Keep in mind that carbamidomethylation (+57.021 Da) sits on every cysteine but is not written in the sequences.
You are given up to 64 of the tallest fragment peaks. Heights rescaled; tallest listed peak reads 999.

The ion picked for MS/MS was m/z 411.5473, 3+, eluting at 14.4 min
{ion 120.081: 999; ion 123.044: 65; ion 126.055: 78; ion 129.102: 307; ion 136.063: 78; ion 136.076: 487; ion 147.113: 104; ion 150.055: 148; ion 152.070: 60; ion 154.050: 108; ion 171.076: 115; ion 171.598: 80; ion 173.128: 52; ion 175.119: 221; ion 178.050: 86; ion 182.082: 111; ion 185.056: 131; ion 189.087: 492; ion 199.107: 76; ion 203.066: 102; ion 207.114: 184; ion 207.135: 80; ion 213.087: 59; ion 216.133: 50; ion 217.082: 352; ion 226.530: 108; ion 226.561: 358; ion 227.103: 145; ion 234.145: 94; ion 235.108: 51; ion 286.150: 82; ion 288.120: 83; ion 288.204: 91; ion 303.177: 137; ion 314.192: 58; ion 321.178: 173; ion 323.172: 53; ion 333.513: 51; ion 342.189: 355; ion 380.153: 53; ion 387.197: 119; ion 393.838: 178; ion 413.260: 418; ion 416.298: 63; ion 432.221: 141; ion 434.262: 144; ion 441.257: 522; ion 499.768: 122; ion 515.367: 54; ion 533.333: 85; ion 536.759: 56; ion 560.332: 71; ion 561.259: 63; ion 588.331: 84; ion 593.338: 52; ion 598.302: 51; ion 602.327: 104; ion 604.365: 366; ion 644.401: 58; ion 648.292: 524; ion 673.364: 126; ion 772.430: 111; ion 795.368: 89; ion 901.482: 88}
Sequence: YAPEVASKPDR
Probability correct: 99%
Modifications: none
Mass error: +0.3 ppm
Observed mass: 1231.620 Da
Explained peaks:
| m/z | ion |
|---|---|
| 175.119 | y(1) +R |
| 387.197 | y(3) +PD |
| 602.327 | y(5) +SK |
| 673.364 | y(6) +A |
| 772.430 | y(7) +V |
| 901.482 | y(8) +E |
| 499.768 | y(9) 2+ +P |
| 333.513 | y(9) 3+ |
| 235.108 | b(2) +YA |
| 207.114 | a(2) |
| 136.076 | imm. Y |
Another precursor seems to contribute: SEAVLSSK, charge 2, m/z 410.72; its peaks: y(1) 147.113, b(2) 217.082, y(2) 234.145, b(3) 288.120, y(3) 321.178, y(4) 434.262, y(5) 533.333, y(6) 604.365

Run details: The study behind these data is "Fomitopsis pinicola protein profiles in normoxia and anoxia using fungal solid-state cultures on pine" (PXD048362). Source species: Fomitopsis pinicola. Peptides were generated by digestion with trypsin. MS/MS acquired on Orbitrap Exploris 480.